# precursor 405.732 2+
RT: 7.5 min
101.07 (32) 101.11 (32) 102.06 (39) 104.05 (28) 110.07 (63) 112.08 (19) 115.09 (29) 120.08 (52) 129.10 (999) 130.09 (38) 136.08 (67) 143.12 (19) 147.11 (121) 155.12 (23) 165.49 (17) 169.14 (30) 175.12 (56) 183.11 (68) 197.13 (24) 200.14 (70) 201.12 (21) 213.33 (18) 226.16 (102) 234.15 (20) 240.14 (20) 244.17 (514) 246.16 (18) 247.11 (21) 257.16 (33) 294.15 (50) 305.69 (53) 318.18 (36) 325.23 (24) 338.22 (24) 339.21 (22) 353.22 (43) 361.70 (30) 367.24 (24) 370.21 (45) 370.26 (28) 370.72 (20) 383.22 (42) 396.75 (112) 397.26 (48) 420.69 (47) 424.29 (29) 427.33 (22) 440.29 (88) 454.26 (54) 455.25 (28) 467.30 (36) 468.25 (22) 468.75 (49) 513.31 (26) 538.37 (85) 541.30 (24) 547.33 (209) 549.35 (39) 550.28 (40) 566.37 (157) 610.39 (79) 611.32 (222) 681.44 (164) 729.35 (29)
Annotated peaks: 101.11 [imm(K)]; 104.05 [imm(M)]; 120.08 [imm(F)]; 129.10 [y1-H2O]; 130.09 [y1-NH3]; 147.11 [y1]; 183.11 [b2-NH3]; 200.14 [b2]; 240.14 [b3-NH3]; 257.16 [b3]; 294.15 [y2]; 361.70 [y6-NH3^2]; 370.21 [y6^2]; 547.33 [y5-CH4SO]; 611.32 [y5]
Suggested sequence: AKGFLM(+15.99)K
Posterior probability: 0.98
Modified residues: oxidation on M6 | Chemical formula: C37H63N9O9S | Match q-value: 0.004 | Neutral mass: 809.449 Da | Order not fixed by the main ion series: F4-L5
Looks chimeric with: KAGIPVPK [z=2] - 244.17 [y2]; 440.29 [y4]; 467.30 [b5]; 610.39 [y6]; 681.44 [y7]

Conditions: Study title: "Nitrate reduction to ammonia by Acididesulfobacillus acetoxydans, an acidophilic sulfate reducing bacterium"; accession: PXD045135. The sample was taken from Acididesulfobacillus acetoxydans. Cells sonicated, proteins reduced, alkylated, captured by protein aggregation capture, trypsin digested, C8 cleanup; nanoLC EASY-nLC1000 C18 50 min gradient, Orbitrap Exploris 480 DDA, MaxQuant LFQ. Proteolysis: trypsin. Spectra were acquired by HCD fragmentation; the instrument was Orbitrap Exploris 480.